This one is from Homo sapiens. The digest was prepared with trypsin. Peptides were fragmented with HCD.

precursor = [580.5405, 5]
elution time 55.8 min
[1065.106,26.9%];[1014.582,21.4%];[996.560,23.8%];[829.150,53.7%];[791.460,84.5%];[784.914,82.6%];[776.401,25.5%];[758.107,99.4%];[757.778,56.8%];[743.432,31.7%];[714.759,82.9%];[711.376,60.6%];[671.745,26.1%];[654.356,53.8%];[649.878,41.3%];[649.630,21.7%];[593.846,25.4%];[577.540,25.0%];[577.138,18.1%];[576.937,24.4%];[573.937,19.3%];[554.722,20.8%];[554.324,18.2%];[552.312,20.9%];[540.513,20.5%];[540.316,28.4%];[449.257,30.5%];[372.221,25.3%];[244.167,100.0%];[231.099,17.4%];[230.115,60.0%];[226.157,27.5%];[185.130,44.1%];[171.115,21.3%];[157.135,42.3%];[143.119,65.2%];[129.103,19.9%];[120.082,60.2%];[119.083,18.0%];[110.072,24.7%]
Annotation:
- 244.167: y2 +PK
- 671.745: y17+++
- 714.759: y18+++ +E
- 757.778: y19+++ +E
- 791.460: y20+++ +T
- 829.150: y21+++ +L
- 185.130: b2 +LA
- 129.103: y1-H2O
- 226.157: y2-H2O
- 157.135: a2
- 576.937: parent-H2O^5
- 577.138: parent-NH3^5
- 110.072: imm. H
- 758.107: y19+++ isotope
Ranked matches: {"LATQLTEEEQIRIAQRIGLIQHLPK": 0.90}
Modifications: none; Chemical formula: C128H220N38O38; Theoretical neutral mass: 2897.6451 Da; Mass error: +7.2 ppm; Explained intensity: 45%; Cleavages seen: 7 of 24; Protein match: RING finger protein 11 (RNF11, Q9Y3C5); Position in protein: 58-82; Taxon: Homo sapiens; Order not fixed by the main ion series: L1-A2, T3-Q4, E9-L23, P24-K25